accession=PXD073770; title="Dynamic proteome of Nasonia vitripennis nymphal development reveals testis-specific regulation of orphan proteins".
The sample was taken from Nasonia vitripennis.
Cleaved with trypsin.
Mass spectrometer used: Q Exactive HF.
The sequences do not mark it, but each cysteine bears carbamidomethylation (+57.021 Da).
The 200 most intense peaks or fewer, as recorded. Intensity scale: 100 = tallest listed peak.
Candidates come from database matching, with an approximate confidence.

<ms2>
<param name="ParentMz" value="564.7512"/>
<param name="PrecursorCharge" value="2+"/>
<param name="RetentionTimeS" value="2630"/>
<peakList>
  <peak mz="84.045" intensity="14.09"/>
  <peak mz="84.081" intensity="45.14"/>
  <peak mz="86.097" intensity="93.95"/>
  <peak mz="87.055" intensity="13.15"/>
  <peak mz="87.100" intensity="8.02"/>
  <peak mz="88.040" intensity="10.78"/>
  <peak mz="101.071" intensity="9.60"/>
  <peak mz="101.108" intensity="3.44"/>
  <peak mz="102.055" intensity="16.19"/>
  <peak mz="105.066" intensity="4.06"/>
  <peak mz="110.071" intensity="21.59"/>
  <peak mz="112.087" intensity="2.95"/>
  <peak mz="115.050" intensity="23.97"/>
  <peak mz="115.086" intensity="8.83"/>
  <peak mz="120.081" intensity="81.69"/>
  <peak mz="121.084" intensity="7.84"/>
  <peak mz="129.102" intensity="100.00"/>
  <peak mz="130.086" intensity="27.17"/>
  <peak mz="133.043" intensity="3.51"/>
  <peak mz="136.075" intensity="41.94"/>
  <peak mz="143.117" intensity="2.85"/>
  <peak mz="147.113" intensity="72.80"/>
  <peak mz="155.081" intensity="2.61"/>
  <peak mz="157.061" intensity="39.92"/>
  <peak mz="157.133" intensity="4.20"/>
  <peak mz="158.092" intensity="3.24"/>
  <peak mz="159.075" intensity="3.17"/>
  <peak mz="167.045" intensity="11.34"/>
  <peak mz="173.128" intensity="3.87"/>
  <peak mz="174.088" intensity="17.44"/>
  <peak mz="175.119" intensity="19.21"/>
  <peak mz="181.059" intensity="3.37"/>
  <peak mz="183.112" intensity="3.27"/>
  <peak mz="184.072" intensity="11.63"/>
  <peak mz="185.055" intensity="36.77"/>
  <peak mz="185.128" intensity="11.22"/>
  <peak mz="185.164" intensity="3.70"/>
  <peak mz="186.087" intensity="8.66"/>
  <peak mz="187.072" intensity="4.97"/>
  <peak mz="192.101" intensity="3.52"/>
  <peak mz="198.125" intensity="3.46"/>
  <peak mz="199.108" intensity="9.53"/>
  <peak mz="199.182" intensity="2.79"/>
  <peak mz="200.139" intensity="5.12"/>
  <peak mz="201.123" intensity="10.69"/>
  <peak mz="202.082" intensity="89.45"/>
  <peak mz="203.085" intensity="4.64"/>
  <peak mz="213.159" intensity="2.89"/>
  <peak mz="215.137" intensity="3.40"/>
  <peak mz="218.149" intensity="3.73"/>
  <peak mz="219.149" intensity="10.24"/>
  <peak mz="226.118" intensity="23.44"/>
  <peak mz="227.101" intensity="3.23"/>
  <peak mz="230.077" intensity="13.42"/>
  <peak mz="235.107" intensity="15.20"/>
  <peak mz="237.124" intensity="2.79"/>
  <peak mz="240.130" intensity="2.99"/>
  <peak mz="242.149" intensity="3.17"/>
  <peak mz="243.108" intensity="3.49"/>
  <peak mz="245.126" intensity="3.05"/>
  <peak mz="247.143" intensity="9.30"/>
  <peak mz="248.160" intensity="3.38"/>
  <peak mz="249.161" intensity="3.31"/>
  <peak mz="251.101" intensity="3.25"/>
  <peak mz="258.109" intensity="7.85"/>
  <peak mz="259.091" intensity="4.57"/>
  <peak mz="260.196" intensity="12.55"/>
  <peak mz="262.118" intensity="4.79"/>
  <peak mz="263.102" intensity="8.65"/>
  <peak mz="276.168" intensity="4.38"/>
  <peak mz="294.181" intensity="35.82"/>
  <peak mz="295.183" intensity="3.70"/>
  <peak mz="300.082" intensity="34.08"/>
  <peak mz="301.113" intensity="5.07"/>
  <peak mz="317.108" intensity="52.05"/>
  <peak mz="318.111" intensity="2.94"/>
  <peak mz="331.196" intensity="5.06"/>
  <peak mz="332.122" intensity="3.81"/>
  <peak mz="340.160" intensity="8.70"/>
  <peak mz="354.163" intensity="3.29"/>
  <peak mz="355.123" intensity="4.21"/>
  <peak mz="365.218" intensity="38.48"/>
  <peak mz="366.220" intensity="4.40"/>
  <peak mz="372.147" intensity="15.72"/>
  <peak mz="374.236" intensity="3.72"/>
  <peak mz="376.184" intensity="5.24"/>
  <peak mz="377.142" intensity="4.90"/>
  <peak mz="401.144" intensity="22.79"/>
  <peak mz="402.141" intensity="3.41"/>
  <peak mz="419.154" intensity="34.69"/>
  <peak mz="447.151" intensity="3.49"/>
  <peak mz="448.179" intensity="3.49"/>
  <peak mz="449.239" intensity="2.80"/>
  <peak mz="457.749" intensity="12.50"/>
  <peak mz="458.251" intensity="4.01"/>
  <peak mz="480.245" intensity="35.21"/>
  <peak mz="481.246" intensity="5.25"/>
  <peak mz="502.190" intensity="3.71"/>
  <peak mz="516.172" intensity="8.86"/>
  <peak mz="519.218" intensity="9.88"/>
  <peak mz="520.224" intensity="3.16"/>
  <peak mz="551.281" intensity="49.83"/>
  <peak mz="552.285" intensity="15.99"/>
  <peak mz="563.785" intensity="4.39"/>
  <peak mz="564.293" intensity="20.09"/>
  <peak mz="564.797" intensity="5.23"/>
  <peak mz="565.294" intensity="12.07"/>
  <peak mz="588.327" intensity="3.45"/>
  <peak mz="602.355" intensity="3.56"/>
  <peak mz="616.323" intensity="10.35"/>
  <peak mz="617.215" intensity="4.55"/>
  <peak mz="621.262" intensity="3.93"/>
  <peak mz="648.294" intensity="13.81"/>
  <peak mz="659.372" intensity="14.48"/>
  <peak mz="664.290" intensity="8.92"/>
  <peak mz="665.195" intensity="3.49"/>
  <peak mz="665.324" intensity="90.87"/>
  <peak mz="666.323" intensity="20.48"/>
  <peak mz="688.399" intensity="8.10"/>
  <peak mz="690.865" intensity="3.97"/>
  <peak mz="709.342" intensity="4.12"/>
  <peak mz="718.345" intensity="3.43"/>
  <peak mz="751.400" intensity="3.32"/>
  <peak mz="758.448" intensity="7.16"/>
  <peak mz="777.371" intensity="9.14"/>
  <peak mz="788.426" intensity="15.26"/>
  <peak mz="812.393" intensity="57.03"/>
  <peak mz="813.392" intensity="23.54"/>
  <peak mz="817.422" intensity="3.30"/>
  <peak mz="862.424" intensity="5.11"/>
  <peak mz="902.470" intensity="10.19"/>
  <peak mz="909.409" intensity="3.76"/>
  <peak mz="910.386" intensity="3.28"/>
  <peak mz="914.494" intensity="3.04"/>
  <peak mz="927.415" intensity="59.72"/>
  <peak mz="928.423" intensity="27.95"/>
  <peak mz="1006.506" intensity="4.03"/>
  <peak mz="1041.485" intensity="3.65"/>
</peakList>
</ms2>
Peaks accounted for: 147.113 y1; 294.181 y2; 365.218 y3; 480.245 y4; 551.281 y5; 665.324 y6; 812.393 y7; 927.415 y8; 202.082 b2; 317.108 b3; 129.102 y1-H2O; 130.086 y1-NH3; 276.168 y2-H2O; 648.294 y6-NH3; 909.409 y8-H2O; 910.386 y8-NH3; 184.072 b2-H2O; 185.055 b2-NH3; 300.082 b3-NH3; 447.151 b4-NH3; 174.088 a2; 158.092 internal-NA-CO; 159.075 internal-AD-CO; 186.087 internal-NA; 187.072 internal-AD; 230.077 internal-ND; 235.107 internal-DF-CO; 258.109 internal-ADA; 262.118 internal-FN; 263.102 internal-DF; 301.113 internal-NAD; 377.142 internal-NDF; 448.179 internal-DFNA; 84.081 imm K-NH3; 87.055 imm N; 88.040 imm D; 101.108 imm K; 120.081 imm F; 121.084 imm F+i; 203.085 b2+i; 295.183 y2+i; 318.111 b3+i; 366.220 y3+i; 481.246 y4+i; 552.285 y5+i; 666.323 y6+i; 813.392 y7+i; 928.423 y8+i
Possible identities:
- SNDFNADAFK [almost certain]
Modifications: none | Precursor error: -0.4 ppm | Matched intensity: 59% | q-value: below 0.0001 | From protein: Uncharacterized protein (A0A7M7Q3P4) | Observed mass: 1127.488 Da | Order taken from the database: S1-N2
Probably co-isolated: KYGEEGLPENSINIK (3+, m/z 564.29): 260.196 y2; 374.236 y3; 664.290 b6; 688.399 y6; 777.371 b7; 914.494 y8